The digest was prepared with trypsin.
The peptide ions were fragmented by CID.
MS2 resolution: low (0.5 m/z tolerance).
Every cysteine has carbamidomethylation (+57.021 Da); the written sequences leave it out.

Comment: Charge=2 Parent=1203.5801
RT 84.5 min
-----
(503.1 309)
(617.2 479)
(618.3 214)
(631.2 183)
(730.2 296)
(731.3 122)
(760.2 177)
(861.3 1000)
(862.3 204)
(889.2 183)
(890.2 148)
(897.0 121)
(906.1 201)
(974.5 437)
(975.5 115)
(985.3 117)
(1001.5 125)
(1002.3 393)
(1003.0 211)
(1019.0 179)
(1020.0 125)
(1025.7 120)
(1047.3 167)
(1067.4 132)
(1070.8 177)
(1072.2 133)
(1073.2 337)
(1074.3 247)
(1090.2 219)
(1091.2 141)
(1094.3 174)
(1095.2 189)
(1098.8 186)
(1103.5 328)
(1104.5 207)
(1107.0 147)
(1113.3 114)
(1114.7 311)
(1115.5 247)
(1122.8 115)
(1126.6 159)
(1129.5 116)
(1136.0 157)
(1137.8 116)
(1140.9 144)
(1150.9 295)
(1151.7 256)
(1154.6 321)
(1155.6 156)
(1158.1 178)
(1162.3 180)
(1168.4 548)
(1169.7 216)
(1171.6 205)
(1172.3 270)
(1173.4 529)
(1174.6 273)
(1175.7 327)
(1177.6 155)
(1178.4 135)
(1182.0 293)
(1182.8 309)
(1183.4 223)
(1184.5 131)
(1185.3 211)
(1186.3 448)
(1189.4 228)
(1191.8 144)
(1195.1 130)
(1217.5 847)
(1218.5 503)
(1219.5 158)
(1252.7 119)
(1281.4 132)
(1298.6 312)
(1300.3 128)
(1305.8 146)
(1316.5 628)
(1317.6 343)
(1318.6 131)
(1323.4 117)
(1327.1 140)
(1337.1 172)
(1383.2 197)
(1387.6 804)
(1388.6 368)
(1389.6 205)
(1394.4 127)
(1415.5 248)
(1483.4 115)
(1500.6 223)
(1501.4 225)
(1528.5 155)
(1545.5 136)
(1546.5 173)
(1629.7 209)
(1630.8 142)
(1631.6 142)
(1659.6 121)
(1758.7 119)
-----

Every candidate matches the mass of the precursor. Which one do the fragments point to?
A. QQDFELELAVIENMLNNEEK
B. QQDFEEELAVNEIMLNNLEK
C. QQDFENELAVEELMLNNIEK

B, which is QQDFEEELAVNEIMLNNLEK.

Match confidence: firm, 99%
Marked peaks: 503.1 [y_4], 617.2 [y_5], 730.2 [y_6], 861.3 [y_7], 974.5 [y_8], 1103.5 [y_9], 1217.5 [y_10], 1316.5 [y_11], 1387.6 [y_12], 1500.6 [y_13], 1629.7 [y_14], 1758.7 [y_15], 1090.2 [b_9], 1189.4 [b_10], 631.2 [b_5-NH3], 760.2 [b_6-NH3], 889.2 [b_7-NH3], 1002.3 [b_8-NH3], 1073.2 [b_9-NH3], 1415.5 [b_12-NH3], 1659.6 [b_14-NH3], 618.3 [y_5 M+1], 731.3 [y_6 M+1], 862.3 [y_7 M+1], 975.5 [y_8 M+1], 1074.3 [b_9-NH3 M+1], 1091.2 [b_9 M+1], 1104.5 [y_9 M+1], 1218.5 [y_10 M+1], 1317.6 [y_11 M+1], 1388.6 [y_12 M+1], 1501.4 [y_13 M+1], 1630.8 [y_14 M+1]